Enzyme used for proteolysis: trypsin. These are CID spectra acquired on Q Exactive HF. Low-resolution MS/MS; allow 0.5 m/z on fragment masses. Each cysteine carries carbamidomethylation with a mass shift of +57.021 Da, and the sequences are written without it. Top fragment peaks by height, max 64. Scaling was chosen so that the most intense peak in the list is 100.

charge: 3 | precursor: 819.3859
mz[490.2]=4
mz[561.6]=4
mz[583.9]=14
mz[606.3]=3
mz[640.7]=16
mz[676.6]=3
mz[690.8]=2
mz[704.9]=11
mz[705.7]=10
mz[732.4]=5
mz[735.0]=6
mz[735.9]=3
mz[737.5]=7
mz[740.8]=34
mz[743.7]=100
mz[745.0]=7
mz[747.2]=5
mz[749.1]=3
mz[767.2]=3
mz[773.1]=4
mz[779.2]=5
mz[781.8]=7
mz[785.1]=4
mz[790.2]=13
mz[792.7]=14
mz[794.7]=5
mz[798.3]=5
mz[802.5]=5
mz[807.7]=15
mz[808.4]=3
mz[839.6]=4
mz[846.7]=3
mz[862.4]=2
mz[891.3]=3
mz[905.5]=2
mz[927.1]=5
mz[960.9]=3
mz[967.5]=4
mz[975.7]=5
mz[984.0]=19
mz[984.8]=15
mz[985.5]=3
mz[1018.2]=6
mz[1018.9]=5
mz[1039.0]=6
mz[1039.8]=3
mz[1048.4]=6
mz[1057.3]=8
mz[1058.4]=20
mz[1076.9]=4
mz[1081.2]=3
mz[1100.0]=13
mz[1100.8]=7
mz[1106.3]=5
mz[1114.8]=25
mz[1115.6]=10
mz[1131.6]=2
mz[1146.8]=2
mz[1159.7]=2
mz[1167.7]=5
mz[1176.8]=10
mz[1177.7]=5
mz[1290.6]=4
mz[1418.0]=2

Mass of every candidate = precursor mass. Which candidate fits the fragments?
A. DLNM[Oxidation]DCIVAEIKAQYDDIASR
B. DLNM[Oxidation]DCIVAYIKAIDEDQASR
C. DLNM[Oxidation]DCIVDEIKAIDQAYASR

A, namely DLNM[Oxidation]DCIVAEIKAQYDDIASR. Compare the matched b and y ions: 20 for A, 10 for B and 9 for C.

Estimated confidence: confident, 99%
Assignments:
| m/z | ion |
|---|---|
| 967.5 | y8+ |
| 583.9 | y10++ |
| 640.7 | y11++ |
| 704.9 | y12++ |
| 740.8 | y13++ |
| 790.2 | y14++ |
| 984.0 | y17++ |
| 1057.3 | y18++ |
| 1114.8 | y19++ |
| 743.7 | y19+++ |
| 490.2 | b4+ |
| 1048.4 | b9+ |
| 1290.6 | b11+ |